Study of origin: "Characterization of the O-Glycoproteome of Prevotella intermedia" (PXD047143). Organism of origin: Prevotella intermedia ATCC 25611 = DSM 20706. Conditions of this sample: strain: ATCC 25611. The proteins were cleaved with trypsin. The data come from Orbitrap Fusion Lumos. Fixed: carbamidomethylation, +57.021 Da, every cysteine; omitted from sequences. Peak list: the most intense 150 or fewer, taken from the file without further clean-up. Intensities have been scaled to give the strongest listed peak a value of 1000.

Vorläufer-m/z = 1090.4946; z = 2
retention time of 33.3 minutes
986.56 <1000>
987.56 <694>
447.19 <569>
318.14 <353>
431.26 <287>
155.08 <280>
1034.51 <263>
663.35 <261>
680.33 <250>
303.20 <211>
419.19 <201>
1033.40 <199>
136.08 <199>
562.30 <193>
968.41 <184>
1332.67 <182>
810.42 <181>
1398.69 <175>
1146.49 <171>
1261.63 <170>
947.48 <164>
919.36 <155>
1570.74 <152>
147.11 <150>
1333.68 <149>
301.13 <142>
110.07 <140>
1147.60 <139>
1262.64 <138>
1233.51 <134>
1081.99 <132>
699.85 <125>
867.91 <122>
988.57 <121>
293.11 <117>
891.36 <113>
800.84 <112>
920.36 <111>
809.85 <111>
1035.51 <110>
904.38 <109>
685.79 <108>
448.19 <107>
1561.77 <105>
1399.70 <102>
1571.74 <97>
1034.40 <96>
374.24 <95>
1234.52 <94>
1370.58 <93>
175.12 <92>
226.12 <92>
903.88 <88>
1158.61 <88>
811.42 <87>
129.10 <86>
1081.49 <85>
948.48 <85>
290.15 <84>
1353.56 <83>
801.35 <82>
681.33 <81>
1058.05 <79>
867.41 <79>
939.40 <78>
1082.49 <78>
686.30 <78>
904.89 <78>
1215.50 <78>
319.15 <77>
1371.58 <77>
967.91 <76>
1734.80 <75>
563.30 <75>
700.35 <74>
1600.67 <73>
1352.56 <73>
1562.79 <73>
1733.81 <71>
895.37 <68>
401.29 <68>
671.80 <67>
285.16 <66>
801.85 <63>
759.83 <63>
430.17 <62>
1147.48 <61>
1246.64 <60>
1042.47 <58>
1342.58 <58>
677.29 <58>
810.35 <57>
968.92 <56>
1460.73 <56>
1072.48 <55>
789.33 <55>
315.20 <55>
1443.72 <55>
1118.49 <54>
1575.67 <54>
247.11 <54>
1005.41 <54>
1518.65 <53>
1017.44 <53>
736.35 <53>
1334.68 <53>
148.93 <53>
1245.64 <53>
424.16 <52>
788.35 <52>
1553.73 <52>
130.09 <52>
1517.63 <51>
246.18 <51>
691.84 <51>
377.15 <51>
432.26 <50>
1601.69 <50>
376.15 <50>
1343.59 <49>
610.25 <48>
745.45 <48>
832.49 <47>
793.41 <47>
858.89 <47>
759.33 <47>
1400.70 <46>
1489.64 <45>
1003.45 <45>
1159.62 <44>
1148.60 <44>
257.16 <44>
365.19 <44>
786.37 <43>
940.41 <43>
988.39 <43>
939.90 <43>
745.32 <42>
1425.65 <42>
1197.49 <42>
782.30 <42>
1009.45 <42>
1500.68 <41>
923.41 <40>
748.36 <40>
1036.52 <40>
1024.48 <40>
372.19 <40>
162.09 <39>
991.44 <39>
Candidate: [+26.0157]-AGYEYGDHNLSHFTMGAGVK
ID confidence: high, 85%
Modifications: an acetaldehyde adduct on the N-terminus
Theoretical neutral mass: 2178.9793 Da
Precursor error: -2.1 ppm
Matched intensity: 64%
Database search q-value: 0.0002
Neutral mass: 2178.975 Da
Labelled peaks: 110.07 (H immonium); 129.10 (y1-18); 130.09 (y1-17); 136.08 (Y immonium); 147.11 (y1); 155.08 (b2); 246.18 (y2); 285.16 (internal GAGV); 290.15 (a3); 293.11 (internal YE); 303.20 (y3); 318.14 (b3); 319.15 (b3 M+1); 365.19 (internal HNL); 374.24 (y4); 419.19 (a4); 424.16 (internal GDHN); 431.26 (y5); 432.26 (y5 M+1); 447.19 (b4); 448.19 (b4 M+1); 562.30 (y6); 563.30 (y6 M+1); 610.25 (b5); 663.35 (y7); 685.79 (b12^2); 686.30 (b12^2 M+1); 699.85 (y13^2); 700.35 (y13^2 M+1); 748.36 (y14-18^2); 759.33 (b13^2); 759.83 (b13^2 M+1); 782.30 (b7); 800.84 (b14-18^2); 801.35 (b14-18^2 M+1); 809.85 (b14^2); 810.35 (b14^2 M+1); 810.42 (y8); 811.42 (y8 M+1); 858.89 (y16-17^2); 867.41 (y16^2); 867.91 (y16^2 M+1); 891.36 (a8); 895.37 (b16-17^2); 903.88 (b16^2); 904.38 (b16^2 M+1); 904.89 (b16^2 M+2); 919.36 (b8); 920.36 (b8 M+1); 923.41 (y17-17^2); 939.40 (b17^2); 939.90 (b17^2 M+1); 940.41 (b17^2 M+2); 947.48 (y9); 948.48 (y9 M+1); 967.91 (b18^2); 1005.41 (a9); 1017.44 (b19^2); 1033.40 (b9); 1034.40 (b9 M+1); 1034.51 (y10); 1035.51 (y10 M+1); 1036.52 (y10 M+2); 1081.49 (p-18^2); 1081.99 (p-17^2); 1082.49 (p-17^2 M+1); 1118.49 (a10); 1146.49 (b10); 1147.60 (y11); 1148.60 (y11 M+1); 1215.50 (b11-18); 1233.51 (b11); 1234.52 (b11 M+1); 1261.63 (y12); 1262.64 (y12 M+1); 1342.58 (a12); 1343.59 (a12 M+1); 1352.56 (b12-18); 1353.56 (b12-17); 1370.58 (b12); 1371.58 (b12 M+1); 1398.69 (y13); 1399.70 (y13 M+1); 1400.70 (y13 M+2); 1553.73 (y15-17); 1570.74 (y15); 1571.74 (y15 M+1); 1600.67 (b14-18); 1601.69 (b14-18 M+1); 1733.81 (y16); 1734.80 (y16 M+1)